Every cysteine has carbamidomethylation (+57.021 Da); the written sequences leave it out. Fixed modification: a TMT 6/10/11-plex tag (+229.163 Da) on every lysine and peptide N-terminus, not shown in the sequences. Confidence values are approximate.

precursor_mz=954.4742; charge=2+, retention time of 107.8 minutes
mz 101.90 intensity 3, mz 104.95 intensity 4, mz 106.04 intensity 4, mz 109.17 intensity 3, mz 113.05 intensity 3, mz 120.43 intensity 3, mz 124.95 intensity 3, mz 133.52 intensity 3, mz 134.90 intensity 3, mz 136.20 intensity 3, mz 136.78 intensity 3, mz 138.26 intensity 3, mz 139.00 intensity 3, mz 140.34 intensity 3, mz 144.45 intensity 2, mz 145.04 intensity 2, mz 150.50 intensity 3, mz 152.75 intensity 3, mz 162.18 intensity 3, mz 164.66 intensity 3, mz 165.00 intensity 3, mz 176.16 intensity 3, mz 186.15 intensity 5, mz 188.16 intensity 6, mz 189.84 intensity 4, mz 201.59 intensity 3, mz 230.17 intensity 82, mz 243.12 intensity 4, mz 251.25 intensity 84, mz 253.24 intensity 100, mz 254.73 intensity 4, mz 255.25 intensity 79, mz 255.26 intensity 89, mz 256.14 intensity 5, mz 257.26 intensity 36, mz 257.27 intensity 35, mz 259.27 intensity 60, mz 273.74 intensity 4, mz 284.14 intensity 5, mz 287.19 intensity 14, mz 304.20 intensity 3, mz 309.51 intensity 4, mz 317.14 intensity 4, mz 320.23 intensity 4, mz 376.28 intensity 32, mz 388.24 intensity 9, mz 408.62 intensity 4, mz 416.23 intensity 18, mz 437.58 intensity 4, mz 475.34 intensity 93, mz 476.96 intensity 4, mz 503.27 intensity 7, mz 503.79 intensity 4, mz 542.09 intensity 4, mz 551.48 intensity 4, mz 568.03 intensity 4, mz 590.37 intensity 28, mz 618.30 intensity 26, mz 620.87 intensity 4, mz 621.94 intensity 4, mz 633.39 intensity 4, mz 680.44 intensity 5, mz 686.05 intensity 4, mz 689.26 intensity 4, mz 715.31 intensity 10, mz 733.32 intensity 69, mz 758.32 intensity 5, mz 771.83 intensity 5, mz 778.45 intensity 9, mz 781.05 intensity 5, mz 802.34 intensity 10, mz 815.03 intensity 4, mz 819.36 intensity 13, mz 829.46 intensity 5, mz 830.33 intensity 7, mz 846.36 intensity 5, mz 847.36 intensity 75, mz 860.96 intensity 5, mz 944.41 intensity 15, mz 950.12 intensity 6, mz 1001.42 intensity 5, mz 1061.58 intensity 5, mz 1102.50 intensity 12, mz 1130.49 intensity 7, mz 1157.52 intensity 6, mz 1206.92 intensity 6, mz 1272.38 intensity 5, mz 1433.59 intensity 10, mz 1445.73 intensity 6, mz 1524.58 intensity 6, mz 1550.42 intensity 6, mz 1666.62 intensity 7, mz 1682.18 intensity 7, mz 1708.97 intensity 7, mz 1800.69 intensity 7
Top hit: GESDDNPWSTN[Deamidated]VK - firm, 99%
Modified residues: deamidation on N11
Chemical formula: C76[13C]8H128N18[15N]2O30
Calculated mass: 1906.9314 Da
Explained intensity: 39%
Bonds covered: 11 of 12
Precursor neutral mass: 1906.934 Da
Order taken from the database: S9-T10
Ion assignments: 376.28 (y1+ +K), 475.34 (y2+ +V), 590.37 (y3+ +N[Deamidated]), 778.45 (y5+ +ST), 1061.58 (y7+ +PW), 287.19 (b1+ +G), 416.23 (b2+ +E), 503.27 (b3+ +S), 618.30 (b4+ +D), 733.32 (b5+ +D), 847.36 (b6+ +N), 944.41 (b7+ +P), 1130.49 (b8+ +W), 715.31 (b5-H2O+), 830.33 (b6-NH3+), 388.24 (a2+), 1102.50 (a8+), 230.17 (tag ion)

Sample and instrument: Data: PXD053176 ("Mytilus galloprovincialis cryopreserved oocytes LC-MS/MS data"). The sample originates from Mytilus galloprovincialis. Sample details: material: oocytes; multiplexed conditions: seawater control, DMSO 1.5 M, ethylene glycol 1.5 M, each cryoprotectant with flash freezing or monitored slow freezing; fraction: 2. The peptides come from proteins digested with trypsin. MS/MS acquired on LTQ Orbitrap Elite.